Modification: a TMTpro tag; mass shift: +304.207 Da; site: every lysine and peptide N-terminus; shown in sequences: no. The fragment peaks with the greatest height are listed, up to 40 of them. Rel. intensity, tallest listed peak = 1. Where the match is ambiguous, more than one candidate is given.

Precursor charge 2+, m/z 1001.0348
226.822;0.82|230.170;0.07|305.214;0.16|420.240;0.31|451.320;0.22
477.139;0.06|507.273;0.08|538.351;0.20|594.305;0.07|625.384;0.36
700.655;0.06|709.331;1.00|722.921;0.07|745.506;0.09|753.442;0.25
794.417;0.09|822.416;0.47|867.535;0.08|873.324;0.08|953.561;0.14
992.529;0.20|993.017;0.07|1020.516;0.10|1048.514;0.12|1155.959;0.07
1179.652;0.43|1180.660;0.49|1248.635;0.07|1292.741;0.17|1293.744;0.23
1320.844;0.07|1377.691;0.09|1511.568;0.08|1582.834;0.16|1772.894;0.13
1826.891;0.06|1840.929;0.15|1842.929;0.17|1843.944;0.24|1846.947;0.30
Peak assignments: 451.320 = y1 +K | 538.351 = y2 +S | 625.384 = y3 +S | 753.442 = y4 +Q | 953.561 = y6 +SL | 1179.652 = y8 +PE | 1292.741 = y9 +L | 420.240 = b1 +D | 507.273 = b2 +S | 594.305 = b3 +S | 709.331 = b4 +D | 822.416 = b5 +L | 1048.514 = b7 +PE | 1248.635 = b9 +SL | 794.417 = a5 | 1020.516 = a7 | 992.529 = parent-17^2 | 305.214 = tag ion | 1180.660 = y8 iso1 | 1293.744 = y9 iso1
Rank 1: DSSDLPESLQSSK
How sure: 0.99
Alternative assignments: n/a
Formula: C72[13C]14H143N17[15N]4O32
Calculated monoisotopic mass: 2000.0559 Da
Mass error: -0.4 ppm
Intensity explained: 64%
Bond coverage: 10 of 12
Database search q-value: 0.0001
From protein: Putative transcriptional regulator (Bd3101, Q6MIQ0)
Organism: Bdellovibrio bacteriovorus
Residues the ladder does not order: P6-E7, S8-L9

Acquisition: The sample analysed here came from Bdellovibrio bacteriovorus HD100. Recorded for this sample: strain: HD100 and K-12 MG1655; material: cell pellet; genotype: wild type; medium: Ca/HEPES buffer. Proteolysis: trypsin. Instrument of acquisition: Orbitrap Fusion Lumos.